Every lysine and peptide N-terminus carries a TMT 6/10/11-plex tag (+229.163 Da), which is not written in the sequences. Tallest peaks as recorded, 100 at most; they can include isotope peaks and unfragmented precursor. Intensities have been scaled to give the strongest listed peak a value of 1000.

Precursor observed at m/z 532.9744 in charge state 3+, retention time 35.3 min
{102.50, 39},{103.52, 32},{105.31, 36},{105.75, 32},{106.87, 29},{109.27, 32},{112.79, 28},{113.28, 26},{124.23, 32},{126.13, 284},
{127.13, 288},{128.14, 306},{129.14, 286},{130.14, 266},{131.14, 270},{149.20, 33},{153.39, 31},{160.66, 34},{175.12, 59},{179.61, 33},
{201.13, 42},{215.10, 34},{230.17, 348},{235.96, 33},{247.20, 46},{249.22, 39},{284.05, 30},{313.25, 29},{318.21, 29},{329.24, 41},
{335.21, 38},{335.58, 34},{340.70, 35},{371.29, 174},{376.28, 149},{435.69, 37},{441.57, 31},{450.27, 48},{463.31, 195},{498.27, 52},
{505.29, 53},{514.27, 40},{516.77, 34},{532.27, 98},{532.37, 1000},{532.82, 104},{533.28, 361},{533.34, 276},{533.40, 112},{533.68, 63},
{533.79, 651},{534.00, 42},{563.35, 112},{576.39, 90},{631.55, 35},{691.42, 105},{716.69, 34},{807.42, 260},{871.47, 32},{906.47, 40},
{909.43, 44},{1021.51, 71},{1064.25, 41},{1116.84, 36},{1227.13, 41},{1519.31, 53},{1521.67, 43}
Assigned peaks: {"376.28": "y1+", "463.31": "y2+", "576.39": "y3+", "691.42": "y4+", "450.27": "b2+", "563.35": "b3+", "807.42": "b5+", "1021.51": "b7+", "230.17": "intact tag", "126.13": "reporter ion", "127.13": "reporter ion", "128.14": "reporter ion", "129.14": "reporter ion", "130.14": "reporter ion", "131.14": "reporter ion"}
ID: GYLEDVDLSK
Probability: 99%
PTMs: only the fixed ones; Formula: C66[13C]8H119N13[15N]2O23; Calculated mass: 1595.8812 Da; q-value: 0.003; Order not shown by the fragments: G1-Y2, E4-D5

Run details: The enzyme used for digestion was trypsin. Fragmentation method: HCD.